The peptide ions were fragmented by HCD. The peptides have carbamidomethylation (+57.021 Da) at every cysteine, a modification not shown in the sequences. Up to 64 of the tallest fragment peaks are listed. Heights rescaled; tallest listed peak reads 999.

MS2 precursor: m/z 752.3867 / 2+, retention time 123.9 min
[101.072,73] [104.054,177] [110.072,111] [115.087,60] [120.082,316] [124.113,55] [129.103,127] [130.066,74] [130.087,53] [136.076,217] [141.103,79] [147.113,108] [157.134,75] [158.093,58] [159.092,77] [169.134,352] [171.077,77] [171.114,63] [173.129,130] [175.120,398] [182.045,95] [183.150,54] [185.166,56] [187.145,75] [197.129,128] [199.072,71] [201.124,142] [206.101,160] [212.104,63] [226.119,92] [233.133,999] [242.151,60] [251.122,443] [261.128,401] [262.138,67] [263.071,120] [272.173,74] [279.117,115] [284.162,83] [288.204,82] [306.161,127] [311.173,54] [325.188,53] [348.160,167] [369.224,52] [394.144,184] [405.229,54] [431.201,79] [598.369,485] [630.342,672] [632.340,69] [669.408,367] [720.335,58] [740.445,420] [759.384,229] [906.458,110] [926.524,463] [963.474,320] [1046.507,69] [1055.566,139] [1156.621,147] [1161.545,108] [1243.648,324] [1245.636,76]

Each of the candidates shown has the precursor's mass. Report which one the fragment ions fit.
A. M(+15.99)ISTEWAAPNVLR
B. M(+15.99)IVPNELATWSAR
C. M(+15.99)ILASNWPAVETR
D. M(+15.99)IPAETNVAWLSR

Option: A; peptide: M(+15.99)ISTEWAAPNVLR. b and y ions matched to peaks: 11 for A, 3 for B, 3 for C and 4 for D.

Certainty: high
Interpreted peaks:
  104.054 imm. M
  158.093 y1-NH3
  159.092 imm. W
  173.129 IS-CO internal
  175.120 y1
  197.129 b2-CH4SO
  201.124 IS internal
  212.104 PN internal
  233.133 a2
  261.128 b2
  284.162 b3-CH4SO
  288.204 y2
  311.173 PNV internal
  348.160 b3
  431.201 b4-H2O
  598.369 y5
  669.408 y6
  740.445 y7
  926.524 y8
  1055.566 y9
  1156.621 y10
  1243.648 y11